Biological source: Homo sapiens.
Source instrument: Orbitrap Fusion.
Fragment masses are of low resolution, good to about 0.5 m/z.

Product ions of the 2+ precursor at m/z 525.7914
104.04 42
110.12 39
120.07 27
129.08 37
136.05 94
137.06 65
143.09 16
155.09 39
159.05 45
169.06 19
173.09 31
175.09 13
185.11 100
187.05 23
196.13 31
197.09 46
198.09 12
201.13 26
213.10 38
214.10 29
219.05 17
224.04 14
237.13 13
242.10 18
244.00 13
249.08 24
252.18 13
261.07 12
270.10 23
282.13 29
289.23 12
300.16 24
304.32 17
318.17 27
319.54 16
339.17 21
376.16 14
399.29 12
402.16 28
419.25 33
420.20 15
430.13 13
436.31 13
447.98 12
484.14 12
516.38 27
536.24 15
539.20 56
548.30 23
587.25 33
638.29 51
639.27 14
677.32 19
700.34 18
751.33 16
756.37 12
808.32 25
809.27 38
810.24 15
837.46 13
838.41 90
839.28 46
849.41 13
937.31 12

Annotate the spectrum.
y3 +GC(cam)R(+10) at 402.16; y4 +H at 539.20; y4 2+ at 270.10; y5 +V at 638.29; y6 +I at 751.33; y6 2+ at 376.16; y7 +S at 838.41; b2 +LV at 213.10; b3 +S at 300.16; b3-H2O at 282.13; y1 or a2 at 185.11; Imm-H at 110.12; y5 iso1 at 639.27; y7 iso1 at 839.28

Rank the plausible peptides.
LVSIVHGC(cam)R(+10) (99%)